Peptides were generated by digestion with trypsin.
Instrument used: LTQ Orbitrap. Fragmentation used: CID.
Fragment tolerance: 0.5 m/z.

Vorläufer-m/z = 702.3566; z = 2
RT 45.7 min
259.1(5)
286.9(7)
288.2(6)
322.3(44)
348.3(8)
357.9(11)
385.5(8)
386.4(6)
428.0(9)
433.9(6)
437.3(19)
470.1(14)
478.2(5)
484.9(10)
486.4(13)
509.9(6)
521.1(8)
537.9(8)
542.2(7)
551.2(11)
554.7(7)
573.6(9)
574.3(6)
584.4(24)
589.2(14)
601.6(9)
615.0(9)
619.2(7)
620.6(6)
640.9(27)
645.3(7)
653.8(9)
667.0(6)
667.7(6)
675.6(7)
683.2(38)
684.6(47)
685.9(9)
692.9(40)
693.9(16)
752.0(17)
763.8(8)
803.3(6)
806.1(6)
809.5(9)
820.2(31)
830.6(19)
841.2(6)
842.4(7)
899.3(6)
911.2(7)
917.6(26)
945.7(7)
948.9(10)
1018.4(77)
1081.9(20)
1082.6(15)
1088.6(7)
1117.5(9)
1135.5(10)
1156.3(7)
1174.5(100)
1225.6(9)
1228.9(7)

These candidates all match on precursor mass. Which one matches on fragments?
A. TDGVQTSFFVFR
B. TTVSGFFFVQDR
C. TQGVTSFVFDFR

Answer: C
Matched b and y ion counts: 2 for A, 1 for B and 15 for C.

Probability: 99%
Interpreted peaks: y(2) at 322.3, y(3) at 437.3, y(4) at 584.4, y(5) at 683.2, y(6) at 830.6, y(7) at 917.6, y(8) at 1018.4, y(8) 2+ at 509.9, y(9) at 1117.5, y(10) at 1174.5, b(6) at 574.3, b(8) at 820.2, b(10) at 1082.6, a(3) at 259.1, precursor-H2O 2+ at 692.9